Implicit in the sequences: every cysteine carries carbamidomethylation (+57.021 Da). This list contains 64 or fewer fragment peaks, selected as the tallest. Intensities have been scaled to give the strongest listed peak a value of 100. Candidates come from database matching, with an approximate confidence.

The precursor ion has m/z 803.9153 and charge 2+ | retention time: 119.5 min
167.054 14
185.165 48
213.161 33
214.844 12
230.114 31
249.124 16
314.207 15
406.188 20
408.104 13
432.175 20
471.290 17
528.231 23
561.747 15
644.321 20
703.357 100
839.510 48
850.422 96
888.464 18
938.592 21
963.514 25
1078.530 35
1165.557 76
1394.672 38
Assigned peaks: y3 = 406.188, y6 = 703.357, y7 = 850.422, y8 = 963.514, y9 = 1078.530, y10 = 1165.557, y12 = 1394.672, b2 = 213.161, b3 = 314.207, b6 = 644.321, a2 = 185.165, internal TQ = 230.114, internal TQSD = 432.175
Interpretation: VITQSDIFPSICGR[Methyl], good
Chemical formula: C70H115N19O22S
Precursor error: -1.5 ppm
Matched intensity: 74%
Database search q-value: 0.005
Observed mass: 1605.816 Da

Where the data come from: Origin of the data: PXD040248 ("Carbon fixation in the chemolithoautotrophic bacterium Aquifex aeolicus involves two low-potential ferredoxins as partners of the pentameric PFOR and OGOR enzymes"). Taxonomy: Aquifex aeolicus. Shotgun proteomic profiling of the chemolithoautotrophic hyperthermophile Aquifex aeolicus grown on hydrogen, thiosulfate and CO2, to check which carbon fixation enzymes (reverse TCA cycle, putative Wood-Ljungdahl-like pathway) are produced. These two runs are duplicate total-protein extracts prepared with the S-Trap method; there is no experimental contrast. Recorded for this sample: strain: VF5; material: cells; medium: SME mineral medium with H2/CO2 and thiosulfate; time: late exponential phase; extract: soluble fraction. The peptides come from proteins digested with trypsin. Acquired on Q Exactive with HCD.